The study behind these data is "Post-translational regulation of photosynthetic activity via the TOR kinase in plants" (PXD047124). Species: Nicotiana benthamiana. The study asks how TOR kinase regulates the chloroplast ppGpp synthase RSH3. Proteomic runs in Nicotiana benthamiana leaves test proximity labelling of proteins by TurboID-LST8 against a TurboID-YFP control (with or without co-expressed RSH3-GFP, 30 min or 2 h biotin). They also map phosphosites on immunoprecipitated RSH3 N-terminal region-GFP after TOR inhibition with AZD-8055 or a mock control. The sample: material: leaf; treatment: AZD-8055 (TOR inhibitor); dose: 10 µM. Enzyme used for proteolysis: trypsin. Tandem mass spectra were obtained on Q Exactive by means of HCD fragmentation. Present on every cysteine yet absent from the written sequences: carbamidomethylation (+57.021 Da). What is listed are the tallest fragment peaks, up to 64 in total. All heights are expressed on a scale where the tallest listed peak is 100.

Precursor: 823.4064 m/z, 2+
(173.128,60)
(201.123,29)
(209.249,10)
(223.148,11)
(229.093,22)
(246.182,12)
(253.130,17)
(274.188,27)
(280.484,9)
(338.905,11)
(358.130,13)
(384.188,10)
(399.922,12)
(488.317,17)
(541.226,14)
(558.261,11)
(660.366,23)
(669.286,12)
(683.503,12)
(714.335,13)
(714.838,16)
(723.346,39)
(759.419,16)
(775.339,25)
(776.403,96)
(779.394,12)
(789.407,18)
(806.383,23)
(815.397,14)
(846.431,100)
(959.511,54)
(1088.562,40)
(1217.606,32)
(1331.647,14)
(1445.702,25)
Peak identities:
* 246.182 = y2 +VK
* 488.317 = y4 +NK
* 660.366 = y6 +GD
* 789.407 = y7 +E
* 846.431 = y8 +G
* 959.511 = y9 +L
* 1088.562 = y10 +E
* 1217.606 = y11 +E
* 1331.647 = y12 +N
* 1445.702 = y13 +N
* 723.346 = y13(2+)
* 201.123 = b2 +SI
* 558.261 = b5 +NNE
* 714.335 = y13-H2O(2+)
* 714.838 = y13-NH3(2+)
* 541.226 = b5-NH3
* 669.286 = b6-H2O
* 173.128 = a2
* 229.093 = int. NN
Ranked matches:
1. SINNEELGEGDNKVK, 99%
Modifications: none
Error: +1.7 ppm
Matched intensity: 64%